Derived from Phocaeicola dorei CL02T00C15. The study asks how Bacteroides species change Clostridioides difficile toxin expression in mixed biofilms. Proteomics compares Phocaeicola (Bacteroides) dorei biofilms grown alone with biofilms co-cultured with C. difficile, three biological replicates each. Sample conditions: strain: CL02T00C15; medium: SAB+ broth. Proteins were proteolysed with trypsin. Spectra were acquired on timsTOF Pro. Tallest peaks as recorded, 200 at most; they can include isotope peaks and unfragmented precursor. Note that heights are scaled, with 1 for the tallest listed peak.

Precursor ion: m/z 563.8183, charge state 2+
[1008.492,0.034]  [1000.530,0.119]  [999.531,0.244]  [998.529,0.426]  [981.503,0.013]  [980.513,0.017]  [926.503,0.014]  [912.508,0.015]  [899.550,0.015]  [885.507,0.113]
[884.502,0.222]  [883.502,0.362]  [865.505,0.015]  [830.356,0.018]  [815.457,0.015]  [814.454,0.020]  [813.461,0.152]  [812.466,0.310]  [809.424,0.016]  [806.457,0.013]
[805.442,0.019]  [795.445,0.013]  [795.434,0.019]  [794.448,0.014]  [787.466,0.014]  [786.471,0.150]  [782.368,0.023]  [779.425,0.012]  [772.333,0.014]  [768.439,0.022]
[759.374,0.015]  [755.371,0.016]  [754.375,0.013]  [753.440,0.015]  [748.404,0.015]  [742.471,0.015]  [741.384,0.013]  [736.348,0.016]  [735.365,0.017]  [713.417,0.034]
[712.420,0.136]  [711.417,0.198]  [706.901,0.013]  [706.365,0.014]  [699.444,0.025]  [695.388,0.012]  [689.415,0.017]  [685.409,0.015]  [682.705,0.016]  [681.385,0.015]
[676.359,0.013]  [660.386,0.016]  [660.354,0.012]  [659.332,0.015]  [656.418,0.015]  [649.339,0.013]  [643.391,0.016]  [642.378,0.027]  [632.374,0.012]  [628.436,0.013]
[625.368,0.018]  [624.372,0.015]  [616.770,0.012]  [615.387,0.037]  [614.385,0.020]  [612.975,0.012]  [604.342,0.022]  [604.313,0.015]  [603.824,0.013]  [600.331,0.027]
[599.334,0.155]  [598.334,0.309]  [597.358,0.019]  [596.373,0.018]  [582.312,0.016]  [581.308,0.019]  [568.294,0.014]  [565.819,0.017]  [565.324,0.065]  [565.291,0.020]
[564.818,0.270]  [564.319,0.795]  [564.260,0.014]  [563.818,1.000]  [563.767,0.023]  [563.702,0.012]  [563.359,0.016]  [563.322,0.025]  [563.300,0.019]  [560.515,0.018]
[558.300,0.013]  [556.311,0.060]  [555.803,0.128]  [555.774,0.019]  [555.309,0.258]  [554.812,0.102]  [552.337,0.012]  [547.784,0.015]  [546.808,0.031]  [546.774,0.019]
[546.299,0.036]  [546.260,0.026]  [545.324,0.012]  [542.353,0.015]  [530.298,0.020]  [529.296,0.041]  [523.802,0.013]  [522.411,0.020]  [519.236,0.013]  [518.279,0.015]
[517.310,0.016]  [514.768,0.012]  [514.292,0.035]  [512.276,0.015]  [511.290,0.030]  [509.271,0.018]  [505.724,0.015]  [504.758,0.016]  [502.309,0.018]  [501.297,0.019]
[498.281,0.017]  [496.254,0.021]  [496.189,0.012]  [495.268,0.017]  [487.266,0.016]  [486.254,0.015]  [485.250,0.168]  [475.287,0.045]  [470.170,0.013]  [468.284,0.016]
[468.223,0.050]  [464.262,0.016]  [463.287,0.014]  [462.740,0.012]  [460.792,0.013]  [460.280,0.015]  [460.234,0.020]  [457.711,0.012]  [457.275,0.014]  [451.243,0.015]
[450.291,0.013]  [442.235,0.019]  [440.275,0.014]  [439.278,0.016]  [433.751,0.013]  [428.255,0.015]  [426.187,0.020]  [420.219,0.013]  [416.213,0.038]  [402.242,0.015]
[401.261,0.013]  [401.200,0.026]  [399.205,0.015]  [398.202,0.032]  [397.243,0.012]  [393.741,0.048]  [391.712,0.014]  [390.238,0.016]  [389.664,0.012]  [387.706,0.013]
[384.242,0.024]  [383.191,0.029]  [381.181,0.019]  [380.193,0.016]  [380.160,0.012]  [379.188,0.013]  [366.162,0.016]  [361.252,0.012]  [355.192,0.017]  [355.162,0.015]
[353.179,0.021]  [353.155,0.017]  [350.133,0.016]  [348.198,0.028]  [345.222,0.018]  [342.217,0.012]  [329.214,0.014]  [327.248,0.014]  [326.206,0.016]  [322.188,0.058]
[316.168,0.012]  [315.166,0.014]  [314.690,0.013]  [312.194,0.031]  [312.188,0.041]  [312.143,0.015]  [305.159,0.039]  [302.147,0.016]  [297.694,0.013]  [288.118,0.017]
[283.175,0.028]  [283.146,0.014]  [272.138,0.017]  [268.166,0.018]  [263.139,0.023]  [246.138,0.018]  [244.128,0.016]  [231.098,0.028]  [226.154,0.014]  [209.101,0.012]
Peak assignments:
b2: 244.128
internal DAT: 288.118
y2-NH3: 305.159
b3: 315.166
y2: 322.188
internal LLY: 390.238
b4-H2O: 398.202
b4-H2O 13C: 399.205
internal DATL: 401.200
b4: 416.213
y3-NH3: 468.223
y3: 485.250
y3 13C: 486.254
b5-H2O: 511.290
b5-NH3: 512.276
b5: 529.296
b5 13C: 530.298
p-H2O^2: 554.812
p^2: 563.818
p^2 13C: 564.319
p^2 13C2: 564.818
p^2 13C3: 565.324
y4-NH3: 581.308
y4: 598.334
y4 13C: 599.334
a6: 614.385
b6-H2O: 624.372
b6: 642.378
y5: 711.417
y5 13C: 712.420
y5 13C2: 713.417
y6-H2O: 794.448
y6-NH3: 795.434
y6-H2O 13C: 795.445
b7: 805.442
y6: 812.466
y7: 883.502
y7 13C: 884.502
y7 13C2: 885.507
y8-H2O: 980.513
y8-NH3: 981.503
y8: 998.529
y8 13C: 999.531
y8 13C2: 1000.530
Top candidate: KDATLLYFR
Chance of being right: 0.99
PTMs: none | Bonds covered: 7 of 8 | Residues whose order the peaks leave open: F8-R9